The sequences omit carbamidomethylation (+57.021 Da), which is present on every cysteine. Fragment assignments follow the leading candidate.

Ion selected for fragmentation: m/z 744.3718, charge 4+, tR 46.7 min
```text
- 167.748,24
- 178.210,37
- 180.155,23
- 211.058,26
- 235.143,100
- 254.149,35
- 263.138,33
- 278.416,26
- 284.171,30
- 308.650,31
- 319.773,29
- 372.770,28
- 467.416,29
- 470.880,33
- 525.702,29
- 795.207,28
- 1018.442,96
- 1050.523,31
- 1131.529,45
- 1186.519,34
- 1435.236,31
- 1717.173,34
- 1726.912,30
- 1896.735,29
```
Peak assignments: y2 +HK (284.17), y8 (1018.44), y9 +L (1131.53), b2 +YV (263.14), a2 (235.14)
Proposed peptide: YVASLFGEVNEVATHLLLPYEDETHK - 60%
Observed mass: 2973.458 Da

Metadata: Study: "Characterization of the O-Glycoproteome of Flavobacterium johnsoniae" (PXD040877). Sample species: Flavobacterium johnsoniae UW101. Sample details: strain: UW101; material: soluble fraction; extract: SDS-PAGE gel bands, trypsin digest. Enzyme used for proteolysis: trypsin. Note that the instrument was Orbitrap Fusion Lumos.